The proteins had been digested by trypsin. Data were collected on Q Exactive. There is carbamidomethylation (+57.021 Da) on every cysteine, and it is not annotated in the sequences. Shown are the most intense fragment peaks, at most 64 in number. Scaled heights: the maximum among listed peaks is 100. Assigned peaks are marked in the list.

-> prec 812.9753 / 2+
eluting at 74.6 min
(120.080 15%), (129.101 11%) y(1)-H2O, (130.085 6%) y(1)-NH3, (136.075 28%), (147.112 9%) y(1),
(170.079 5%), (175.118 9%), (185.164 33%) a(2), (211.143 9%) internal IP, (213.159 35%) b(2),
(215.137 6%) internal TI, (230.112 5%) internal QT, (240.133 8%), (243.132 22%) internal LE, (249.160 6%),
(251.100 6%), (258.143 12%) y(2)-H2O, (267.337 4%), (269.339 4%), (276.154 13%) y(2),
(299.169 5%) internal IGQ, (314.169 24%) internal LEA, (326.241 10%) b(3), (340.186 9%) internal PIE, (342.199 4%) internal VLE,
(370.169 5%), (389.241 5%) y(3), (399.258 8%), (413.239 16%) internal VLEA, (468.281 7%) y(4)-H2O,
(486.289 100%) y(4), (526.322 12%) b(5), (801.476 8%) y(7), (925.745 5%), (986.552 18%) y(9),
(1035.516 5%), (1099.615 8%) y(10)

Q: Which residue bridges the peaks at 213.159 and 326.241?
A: The residue matching the gap of 113.082 is leucine or isoleucine (L/I), residue mass 113.084.

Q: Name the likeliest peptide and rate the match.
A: IVLEAIGQTTIPIEK [99%]

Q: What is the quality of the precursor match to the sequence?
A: -5.3 ppm, based on a calculated m/z of 812.9796.

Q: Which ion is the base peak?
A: m/z: 486.289 | Ion: y(4) | Description: the last 4 residues (PIEK), charge 1+

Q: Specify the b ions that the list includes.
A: b2, b3 and b5.